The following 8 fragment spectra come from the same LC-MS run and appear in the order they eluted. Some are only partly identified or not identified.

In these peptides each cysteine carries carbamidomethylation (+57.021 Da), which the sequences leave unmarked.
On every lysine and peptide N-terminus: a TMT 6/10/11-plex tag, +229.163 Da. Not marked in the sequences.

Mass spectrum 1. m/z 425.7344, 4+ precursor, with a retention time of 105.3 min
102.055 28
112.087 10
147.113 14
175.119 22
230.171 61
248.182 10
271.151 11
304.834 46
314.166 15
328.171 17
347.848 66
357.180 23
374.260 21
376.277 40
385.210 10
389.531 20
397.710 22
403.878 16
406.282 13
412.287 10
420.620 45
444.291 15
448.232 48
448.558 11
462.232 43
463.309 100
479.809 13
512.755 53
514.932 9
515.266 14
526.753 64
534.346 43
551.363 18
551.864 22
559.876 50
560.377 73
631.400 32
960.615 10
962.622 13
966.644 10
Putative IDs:
1) D[Dehydrated]GRDREEPASK 40%
2) DGRD[Dehydrated]REEPASK 40%
3) something else 20%
Peak annotations for the leading candidate: 102.055 imm E; 112.087 imm R-NH3; 230.171 cleaved tag; 271.151 b5(3+); 314.166 b6(3+); 328.171 b4(2+); 357.180 b7(3+); 376.277 y1; 389.531 b8(3+); 397.710 b5-NH3(2+); 462.232 b6-NH3(2+); 463.309 y2; 526.753 b7-NH3(2+); 534.346 y3; 631.400 y4

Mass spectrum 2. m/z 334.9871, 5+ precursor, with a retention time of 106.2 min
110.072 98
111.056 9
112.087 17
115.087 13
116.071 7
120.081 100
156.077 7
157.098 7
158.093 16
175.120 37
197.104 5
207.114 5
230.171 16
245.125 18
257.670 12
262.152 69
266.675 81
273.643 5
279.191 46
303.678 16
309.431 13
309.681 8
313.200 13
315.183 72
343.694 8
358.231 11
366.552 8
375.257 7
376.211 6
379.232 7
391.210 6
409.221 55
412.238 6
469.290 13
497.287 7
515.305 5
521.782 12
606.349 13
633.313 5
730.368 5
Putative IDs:
1) QRN[Deamidated]GVRPSHFSR 99%
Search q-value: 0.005
Peak annotations: 110.072 imm H; 112.087 imm R-NH3; 120.081 imm F; 157.098 internal GV; 158.093 y1-NH3; 175.120 y1; 230.171 cleaved tag; 245.125 y2-NH3; 257.670 b2(2+); 262.152 y2; 273.643 y4(2+); 313.200 internal GVR; 315.183 b3(2+); 343.694 b4(2+); 358.231 b1; 391.210 y3-H2O; 409.221 y3; 521.782 y9(2+); 633.313 y5; 730.368 y6

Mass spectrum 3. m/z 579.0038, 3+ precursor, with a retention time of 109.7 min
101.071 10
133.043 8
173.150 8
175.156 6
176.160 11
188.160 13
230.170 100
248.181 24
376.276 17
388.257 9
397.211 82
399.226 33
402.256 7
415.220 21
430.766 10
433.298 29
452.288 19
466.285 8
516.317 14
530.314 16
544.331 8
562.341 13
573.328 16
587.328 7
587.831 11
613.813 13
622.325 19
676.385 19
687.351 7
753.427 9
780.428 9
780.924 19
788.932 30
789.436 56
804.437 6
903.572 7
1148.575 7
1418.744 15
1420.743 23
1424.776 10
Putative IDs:
1) KSEGSP[Oxidation]NQGK 40%
2) something else 60%
Peak annotations: 101.071 imm Q; 230.170 cleaved tag; 376.276 y1; 402.256 b3(2+); 430.766 b4(2+); 433.298 y2; 544.331 y3-NH3; 573.328 parent-NH3(3+); 587.831 b7(2+); 1148.575 y9

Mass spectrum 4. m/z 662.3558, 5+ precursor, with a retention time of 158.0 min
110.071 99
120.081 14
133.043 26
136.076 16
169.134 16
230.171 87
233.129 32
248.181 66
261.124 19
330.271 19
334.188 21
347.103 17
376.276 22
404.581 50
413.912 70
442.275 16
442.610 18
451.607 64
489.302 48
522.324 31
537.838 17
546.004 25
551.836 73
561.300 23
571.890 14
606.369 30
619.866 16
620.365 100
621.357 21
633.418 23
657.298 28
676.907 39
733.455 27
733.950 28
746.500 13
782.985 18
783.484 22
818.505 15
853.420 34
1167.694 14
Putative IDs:
1) TTQANKHIIVACEGNPYVPVHFD[Dehydrated]ASV 30%
2) TTQANKHIIVACEGNPYVPVHFDAS[Dehydrated]V 10%
3) something else 60%
Peak annotations for the leading candidate: 110.071 imm H; 120.081 imm F; 133.043 imm C(cam); 136.076 imm Y; 230.171 cleaved tag; 233.129 internal PY-CO; 261.124 internal PY; 334.188 internal PVH; 347.103 internal CEG; 413.912 b7(3+); 451.607 b8(3+); 489.302 b9(3+); 522.324 b10(3+); 546.004 b11(3+); 551.836 b6(2+); 620.365 b7(2+); 657.298 y6; 676.907 b8(2+); 733.455 b9(2+); 733.950 b9(2+) M+1; 782.985 b10(2+); 783.484 b10(2+) M+1; 818.505 b11(2+); 853.420 y8

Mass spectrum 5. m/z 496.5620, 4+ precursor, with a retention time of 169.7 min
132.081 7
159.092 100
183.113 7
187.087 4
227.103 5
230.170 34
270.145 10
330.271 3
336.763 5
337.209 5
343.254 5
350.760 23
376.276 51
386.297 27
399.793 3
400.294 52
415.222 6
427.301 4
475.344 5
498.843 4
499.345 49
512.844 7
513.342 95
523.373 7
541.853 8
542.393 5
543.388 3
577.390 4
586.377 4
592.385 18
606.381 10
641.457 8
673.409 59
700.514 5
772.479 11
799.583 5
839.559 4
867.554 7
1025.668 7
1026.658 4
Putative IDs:
1) LKVPEWVD[Dehydrated]TVK 65%
2) LKVPEWVDT[Dehydrated]VK 25%
Peak annotations for the leading candidate: 159.092 imm W; 227.103 internal PE; 230.170 cleaved tag; 337.209 y4(2+); 343.254 b1; 350.760 b2(2+); 376.276 y1; 400.294 b3(2+); 475.344 y2; 513.342 b5(2+); 606.381 b6(2+); 673.409 y4; 700.514 b2; 772.479 y5; 799.583 b3; 1025.668 b5

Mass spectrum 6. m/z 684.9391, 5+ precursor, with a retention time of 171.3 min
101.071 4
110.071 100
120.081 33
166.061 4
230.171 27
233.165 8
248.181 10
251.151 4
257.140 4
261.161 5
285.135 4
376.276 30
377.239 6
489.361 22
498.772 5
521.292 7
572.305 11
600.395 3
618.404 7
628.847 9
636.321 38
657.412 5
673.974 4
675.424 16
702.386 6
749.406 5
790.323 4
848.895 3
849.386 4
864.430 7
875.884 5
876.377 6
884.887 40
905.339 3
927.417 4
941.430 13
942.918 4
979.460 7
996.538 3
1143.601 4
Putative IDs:
1) FSGDLDDQTCRED[Dehydrated]LHFLFSNHGEIK 30%
2) FSGDLDDQTCREDLHFLFS[Dehydrated]NHGEIK 25%
3) FSGDLDDQT[Dehydrated]CREDLHFLFSNHGEIK 10%
4) FSGDLDDQTCRE[Dehydrated]DLHFLFSNHGEIK 5%
5) something else 30%
Peak annotations for the leading candidate: 101.071 imm Q; 110.071 imm H; 120.081 imm F; 230.171 cleaved tag; 233.165 internal FL-CO; 251.151 internal LH; 257.140 internal HF-CO; 261.161 internal FL; 285.135 internal HF; 376.276 y1; 377.239 b1; 489.361 y2; 498.772 y7-NH3(2+); 521.292 b3; 572.305 y8-NH3(2+); 600.395 y3-H2O; 618.404 y3; 628.847 y9-NH3(2+); 636.321 b4; 657.412 y4-H2O; 675.424 y4; 702.386 y10-NH3(2+); 749.406 b5; 864.430 b6; 875.884 b13(2+); 979.460 b7; 996.538 y7-NH3; 1143.601 y8-NH3

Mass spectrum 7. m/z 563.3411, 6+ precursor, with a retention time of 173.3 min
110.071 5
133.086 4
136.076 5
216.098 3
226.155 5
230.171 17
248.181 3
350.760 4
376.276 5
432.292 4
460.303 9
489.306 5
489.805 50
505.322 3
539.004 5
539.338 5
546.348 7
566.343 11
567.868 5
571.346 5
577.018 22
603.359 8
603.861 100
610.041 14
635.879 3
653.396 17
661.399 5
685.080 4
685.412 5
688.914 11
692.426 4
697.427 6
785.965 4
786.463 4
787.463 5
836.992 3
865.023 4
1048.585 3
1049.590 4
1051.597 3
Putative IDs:
1) KSLYAIFSQFGQILDILVSRIM[Oxidation]K at M+1 45%
2) something else 55%
Peak annotations: 136.076 imm Y; 230.171 cleaved tag; 376.276 y1; 489.805 y6(2+); 546.348 y7(2+); 567.868 b6(2+)

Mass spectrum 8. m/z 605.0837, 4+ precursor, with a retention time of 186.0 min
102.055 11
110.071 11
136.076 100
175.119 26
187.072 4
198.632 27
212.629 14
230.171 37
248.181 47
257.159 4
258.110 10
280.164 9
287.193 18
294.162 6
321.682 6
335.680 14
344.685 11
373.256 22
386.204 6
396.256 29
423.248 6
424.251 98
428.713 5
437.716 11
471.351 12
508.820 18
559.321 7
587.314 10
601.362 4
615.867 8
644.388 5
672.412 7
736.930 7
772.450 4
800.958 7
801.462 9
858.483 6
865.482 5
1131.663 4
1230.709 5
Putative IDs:
1) GERAMKFLAEHEAEALR at M+1 40%
2) something else 60%
Peak annotations: 102.055 imm E; 110.071 imm H; 175.119 y1; 230.171 cleaved tag; 280.164 y5(2+); 287.193 b1; 335.680 y6-H2O(2+); 344.685 y6(2+); 559.321 y5; 1131.663 b6

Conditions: Taxonomy: Mus musculus. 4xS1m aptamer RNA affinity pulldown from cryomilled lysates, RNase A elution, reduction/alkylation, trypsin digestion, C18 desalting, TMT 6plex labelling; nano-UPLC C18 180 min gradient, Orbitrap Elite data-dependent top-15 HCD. Protease for the digest: trypsin. The peptide ions were fragmented by HCD; the mass spectrometer was LTQ Orbitrap Elite.